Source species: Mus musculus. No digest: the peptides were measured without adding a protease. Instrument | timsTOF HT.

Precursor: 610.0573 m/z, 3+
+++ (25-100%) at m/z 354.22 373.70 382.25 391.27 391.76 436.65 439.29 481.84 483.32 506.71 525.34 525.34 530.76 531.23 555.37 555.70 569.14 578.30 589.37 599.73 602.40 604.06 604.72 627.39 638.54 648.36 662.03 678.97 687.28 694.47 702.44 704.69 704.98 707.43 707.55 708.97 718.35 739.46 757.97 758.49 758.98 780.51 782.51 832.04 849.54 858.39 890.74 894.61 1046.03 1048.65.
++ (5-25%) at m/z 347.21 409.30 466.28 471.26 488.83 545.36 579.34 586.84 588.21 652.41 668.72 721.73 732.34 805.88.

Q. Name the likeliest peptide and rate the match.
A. KGKLPKQPVIVKAKFF (prob. 99%)

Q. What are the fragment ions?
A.
m/z 739.46: y6+
m/z 1048.65: y9+
m/z 757.97: y13++
m/z 780.51: b7+
m/z 439.29: b8++
m/z 488.83: b9++
m/z 545.36: b10++
m/z 694.47: b13++
m/z 758.49: b14++
m/z 832.04: b15++
m/z 409.30: b4-H2O+
m/z 382.25: b7-NH3++
m/z 604.06: p-H2O+++
m/z 354.22: int. PKQ

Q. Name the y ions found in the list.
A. y6, y9 and y13.

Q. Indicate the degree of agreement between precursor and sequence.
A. Calculation gives m/z 610.0572, hence an error of +0.1 ppm.

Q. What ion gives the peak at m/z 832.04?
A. Peak m/z 832.04 -> b15++: the first 15 residues (KGKLPKQPVIVKAKF), charge 2+.

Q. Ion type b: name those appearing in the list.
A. b7, b8, b9, b10, b13, b14 and b15.